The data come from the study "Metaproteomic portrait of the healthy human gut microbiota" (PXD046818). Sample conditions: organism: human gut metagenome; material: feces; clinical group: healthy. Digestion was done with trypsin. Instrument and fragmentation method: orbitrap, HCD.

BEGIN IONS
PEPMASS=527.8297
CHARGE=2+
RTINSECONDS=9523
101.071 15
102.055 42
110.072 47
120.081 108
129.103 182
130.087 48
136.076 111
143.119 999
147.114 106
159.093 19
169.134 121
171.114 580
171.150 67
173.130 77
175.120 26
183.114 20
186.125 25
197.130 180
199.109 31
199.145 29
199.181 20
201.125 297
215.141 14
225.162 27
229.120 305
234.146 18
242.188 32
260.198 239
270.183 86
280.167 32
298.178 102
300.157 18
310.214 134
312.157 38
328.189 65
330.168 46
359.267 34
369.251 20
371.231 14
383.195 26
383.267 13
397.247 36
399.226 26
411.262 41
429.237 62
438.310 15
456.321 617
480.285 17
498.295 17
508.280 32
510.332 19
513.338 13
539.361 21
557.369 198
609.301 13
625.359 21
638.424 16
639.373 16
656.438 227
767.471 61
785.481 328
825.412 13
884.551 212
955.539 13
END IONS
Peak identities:
- 147.114: y1 +K
- 260.198: y2 +L
- 359.267: y3 +V
- 456.321: y4 +P
- 557.369: y5 +T
- 656.438: y6 +V
- 785.481: y7 +E
- 884.551: y8 +V
- 171.114: b2 +AV
- 270.183: b3 +V
- 399.226: b4 +E
- 498.295: b5 +V
- 129.103: y1-H2O
- 130.087: y1-NH3
- 438.310: y4-H2O
- 539.361: y5-H2O
- 638.424: y6-H2O
- 767.471: y7-H2O
- 480.285: b5-H2O
- 143.119: a2
- 242.188: a3
- 371.231: a4
- 169.134: internal PV-CO
- 171.150: internal VV-CO
- 173.130: internal VT-CO
- 183.114: internal VT-H2O
- 197.130: internal PV
- 199.109: internal TP
- 199.145: internal VV
- 201.125: internal VT
- 229.120: internal VE
- 280.167: internal VTP-H2O
- 298.178: internal VTP
- 310.214: internal PVL
- 312.157: internal EVT-H2O
- 328.189: internal VVE
- 330.168: internal EVT
- 397.247: internal VTPV
- 411.262: internal TPVL
- 429.237: internal VEVT
- 102.055: E immonium
Candidates, best first: {"AVVEVTPVLK": 0.99}
Modifications: none | Elemental formula: C49H87N11O14 | Precursor neutral mass: 1053.645 Da